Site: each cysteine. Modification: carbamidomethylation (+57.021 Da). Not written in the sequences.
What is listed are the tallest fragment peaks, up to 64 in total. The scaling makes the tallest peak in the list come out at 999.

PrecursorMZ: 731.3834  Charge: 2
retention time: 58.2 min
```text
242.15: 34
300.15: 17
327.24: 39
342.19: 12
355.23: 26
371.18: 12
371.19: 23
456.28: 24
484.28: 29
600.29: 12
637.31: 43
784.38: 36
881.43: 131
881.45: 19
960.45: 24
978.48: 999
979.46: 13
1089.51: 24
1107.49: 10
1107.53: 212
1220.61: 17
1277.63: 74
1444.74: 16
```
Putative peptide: ALGIEPPFFWER
How sure: almost certain, 99%
Mods: none; Calculated monoisotopic mass: 1460.7452 Da; Mass error: +4.8 ppm; Bonds covered: 7 of 11; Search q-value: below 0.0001; Observed mass: 1460.752 Da
Assigned peaks: b3 (242.15), int. GIE (300.15), a4 (327.24), b4 (355.23), a5 (456.28), b5 (484.28), y4 (637.31), y5 (784.38), y6 (881.43), y7 (978.48), y8-18 (1089.51), y8 (1107.53), y9 (1220.61), y10 (1277.63)

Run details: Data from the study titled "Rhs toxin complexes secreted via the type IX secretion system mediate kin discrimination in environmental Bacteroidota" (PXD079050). The sample was taken from Chryseobacterium nematophagum. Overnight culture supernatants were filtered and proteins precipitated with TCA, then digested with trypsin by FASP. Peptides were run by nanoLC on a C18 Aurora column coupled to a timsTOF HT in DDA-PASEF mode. The sample: material: culture supernatant (secreted proteins); time: overnight culture; extract: TCA precipitation. Protease used: trypsin. The instrument used was timsTOF HT.